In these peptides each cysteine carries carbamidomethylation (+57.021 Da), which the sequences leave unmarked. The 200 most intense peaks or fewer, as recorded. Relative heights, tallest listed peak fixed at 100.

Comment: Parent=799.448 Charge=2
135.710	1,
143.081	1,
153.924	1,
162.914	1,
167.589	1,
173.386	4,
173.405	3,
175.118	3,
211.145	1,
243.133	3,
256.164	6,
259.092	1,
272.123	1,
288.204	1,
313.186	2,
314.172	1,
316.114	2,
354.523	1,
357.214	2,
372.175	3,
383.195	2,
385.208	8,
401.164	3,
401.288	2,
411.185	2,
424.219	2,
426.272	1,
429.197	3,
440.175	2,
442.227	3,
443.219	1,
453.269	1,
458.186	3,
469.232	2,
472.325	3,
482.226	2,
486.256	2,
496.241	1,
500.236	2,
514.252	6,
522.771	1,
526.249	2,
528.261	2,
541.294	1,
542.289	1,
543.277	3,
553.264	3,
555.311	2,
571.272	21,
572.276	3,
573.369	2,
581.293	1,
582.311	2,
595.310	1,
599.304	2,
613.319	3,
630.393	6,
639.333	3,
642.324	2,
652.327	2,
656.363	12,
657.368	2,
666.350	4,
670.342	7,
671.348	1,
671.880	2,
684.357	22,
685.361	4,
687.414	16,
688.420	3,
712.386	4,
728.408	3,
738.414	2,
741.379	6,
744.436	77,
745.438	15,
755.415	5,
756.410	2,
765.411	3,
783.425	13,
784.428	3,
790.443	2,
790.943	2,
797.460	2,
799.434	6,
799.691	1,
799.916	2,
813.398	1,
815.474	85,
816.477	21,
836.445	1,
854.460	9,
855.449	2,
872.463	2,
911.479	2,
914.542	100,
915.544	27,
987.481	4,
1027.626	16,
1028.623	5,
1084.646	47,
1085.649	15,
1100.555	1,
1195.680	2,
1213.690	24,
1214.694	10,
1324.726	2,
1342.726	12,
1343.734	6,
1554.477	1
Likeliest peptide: AAIEEGIVAGGGTALLR (0.99)
PTMs: none | Elemental formula: C69H120N20O23 | Calculated monoisotopic mass: 1596.8835 Da | Explained intensity: 86% | Bond coverage: 15 of 16 | Protein's organism: Ferrimicrobium acidiphilum | Observed mass: 1596.881 Da | Residues whose order the peaks leave open: none
Labelled peaks: {"175.118": "y1", "288.204": "y2", "401.288": "y3", "472.325": "y4", "573.369": "y5", "630.393": "y6", "687.414": "y7", "744.436": "y8", "815.474": "y9", "914.542": "y10", "1027.626": "y11", "1084.646": "y12", "1213.690": "y13", "1342.726": "y14", "728.408": "y15²⁺", "143.081": "b2", "256.164": "b3", "385.208": "b4", "514.252": "b5", "571.272": "b6", "684.357": "b7", "783.425": "b8", "854.460": "b9", "911.479": "b10", "797.460": "y9-H2O", "1195.680": "y13-H2O", "1324.726": "y14-H2O", "755.415": "y16-NH3²⁺", "496.241": "b5-H2O", "553.264": "b6-H2O", "666.350": "b7-H2O", "765.411": "b8-H2O", "836.445": "b9-H2O", "357.214": "a4", "486.256": "a5", "543.277": "a6", "656.363": "a7", "790.443": "p-H2O²⁺", "243.133": "internal-IE", "259.092": "internal-EE", "314.172": "internal-AIE", "316.114": "internal-EEG", "372.175": "internal-IEE", "429.197": "internal-IEEG", "572.276": "b6 13C", "657.368": "a7 13C", "685.361": "b7 13C", "688.420": "y7 13C", "745.438": "y8 13C", "784.428": "b8 13C", "790.943": "p-H2O²⁺ 13C", "816.477": "y9 13C", "915.544": "y10 13C", "1028.623": "y11 13C", "1085.649": "y12 13C", "1214.694": "y13 13C", "1343.734": "y14 13C"}

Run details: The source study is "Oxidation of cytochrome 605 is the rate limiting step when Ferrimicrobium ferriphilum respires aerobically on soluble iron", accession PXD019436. Source organism: Ferrimicrobium acidiphilum DSM 19497. Experimental condition: run type: fraction series; strain: DSM 19497; material: cells; fraction: basic reverse phase fraction 10. The sample was digested using trypsin. Fragmentation by HCD; spectra measured on Orbitrap Fusion.